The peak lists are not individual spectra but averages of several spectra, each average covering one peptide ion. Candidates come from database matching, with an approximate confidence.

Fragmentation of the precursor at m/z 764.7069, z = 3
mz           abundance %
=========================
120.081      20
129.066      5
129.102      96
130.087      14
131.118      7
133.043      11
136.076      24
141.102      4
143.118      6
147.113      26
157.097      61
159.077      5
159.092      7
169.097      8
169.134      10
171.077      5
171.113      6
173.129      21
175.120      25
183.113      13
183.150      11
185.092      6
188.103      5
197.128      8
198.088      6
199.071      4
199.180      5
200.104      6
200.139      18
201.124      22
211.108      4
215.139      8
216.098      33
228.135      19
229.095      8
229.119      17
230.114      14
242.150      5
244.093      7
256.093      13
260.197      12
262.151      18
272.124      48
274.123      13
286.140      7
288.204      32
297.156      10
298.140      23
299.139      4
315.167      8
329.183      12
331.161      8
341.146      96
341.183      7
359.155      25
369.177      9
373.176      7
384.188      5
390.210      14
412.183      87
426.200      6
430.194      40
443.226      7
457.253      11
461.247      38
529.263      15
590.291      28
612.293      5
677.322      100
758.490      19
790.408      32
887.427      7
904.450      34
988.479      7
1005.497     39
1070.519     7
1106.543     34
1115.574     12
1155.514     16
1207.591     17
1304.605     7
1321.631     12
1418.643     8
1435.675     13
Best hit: [+43.0058]-LDSAVTNLNNTTTNLSEAQSR [99%]
Modifications: carbamylation on the N-terminus; Calculated mass: 2291.0989 Da; Explained intensity: 72%; Protein: Flagellin (fliC, P04949); Position in protein: 435-455; Order not shown by the fragments: T6-L8
Fragment matches: 129.10 a1, 143.12 AV-CO internal, 157.10 b1, 159.08 SA internal, 171.11 AV internal, 173.13 VT-CO internal, 175.12 y1, 183.11 VT-H2O internal, 188.10 TN-CO internal, 198.09 TN-H2O internal, 200.10 AQ internal, 200.14 NL-CO internal, 201.12 VT internal, 216.10 TN internal, 228.14 NL internal, 229.10 NN internal, 262.15 y2, 272.12 b2, 297.16 VTN-H2O internal, 315.17 VTN internal, 329.18 TNL internal, 331.16 a3, 341.15 b3-H2O, 359.16 b3, 373.18 DSAV internal, 390.21 y3, 412.18 b4-H2O, 430.19 b4, 443.23 TNLN internal, 461.25 y4, 529.26 b5, 590.29 y5, 677.32 y6, 790.41 y7, 887.43 y8-NH3, 904.45 y8, 988.48 y9-NH3, 1005.50 y9, 1106.54 y10, 1207.59 y11, 1304.61 y12-NH3, 1321.63 y12, 1418.64 y13-NH3, 1435.68 y13

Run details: Sample: Escherichia coli. Fragmentation used: HCD.